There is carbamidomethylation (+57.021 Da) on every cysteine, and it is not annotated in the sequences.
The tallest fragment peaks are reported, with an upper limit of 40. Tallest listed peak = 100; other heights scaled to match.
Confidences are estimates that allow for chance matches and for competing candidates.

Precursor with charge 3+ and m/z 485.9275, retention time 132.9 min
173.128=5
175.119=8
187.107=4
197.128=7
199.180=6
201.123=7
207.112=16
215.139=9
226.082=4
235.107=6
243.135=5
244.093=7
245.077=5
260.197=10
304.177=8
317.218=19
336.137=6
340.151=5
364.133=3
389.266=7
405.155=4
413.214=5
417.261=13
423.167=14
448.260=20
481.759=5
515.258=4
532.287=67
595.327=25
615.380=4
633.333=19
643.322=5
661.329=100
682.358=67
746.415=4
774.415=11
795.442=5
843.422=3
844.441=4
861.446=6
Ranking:
* RFLDELSFMGIK 99%
Mods: none
Chemical formula: C67H106N16O18S
Theoretical neutral mass: 1454.7592 Da
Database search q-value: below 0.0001
Protein: NYN domain-containing protein (aq_200, O66579)
Taxon: Aquifex aeolicus
Observed mass: 1454.761 Da
Order not fixed by the main ion series: R1-F2, I11-K12
Ions assigned: y2 (260.197), y3 (317.218), y4 (448.260), y5 (595.327), y6 (682.358), y7 (795.442), b2 (304.177), b3 (417.261), b4 (532.287), b5 (661.329), b6 (774.415), b7 (861.446), b4-NH3 (515.258), b5-H2O (643.322), a3 (389.266), a5 (633.333), a6 (746.415), int LS-CO (173.128), int LS (201.123), int SF-CO (207.112), int EL-CO (215.139), int SF (235.107), int EL (243.135), int DE (245.077), int FMG (336.137), int SFMG (423.167)

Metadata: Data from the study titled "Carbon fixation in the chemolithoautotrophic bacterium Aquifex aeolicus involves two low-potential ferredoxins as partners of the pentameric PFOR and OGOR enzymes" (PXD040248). The specimen is from Aquifex aeolicus. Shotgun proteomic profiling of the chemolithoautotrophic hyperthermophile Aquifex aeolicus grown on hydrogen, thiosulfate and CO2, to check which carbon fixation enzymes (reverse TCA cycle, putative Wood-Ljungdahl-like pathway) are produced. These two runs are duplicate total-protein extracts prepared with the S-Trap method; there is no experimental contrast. Cells lysed, total soluble and membrane proteins solubilised in 5% SDS, trypsin digested on S-Trap micro columns; nano-LC C18 (EASY-spray) on Q Exactive Plus, top-10 data-dependent acquisition, Proteome Discoverer/Sequest search. Sample conditions: strain: VF5; material: cells; medium: SME mineral medium with thiosulfate under H2/CO2; time: late exponential phase; extract: total protein extract (5% SDS), S-Trap digestion. The peptides come from proteins digested with trypsin. The experiment used HCD for fragmentation.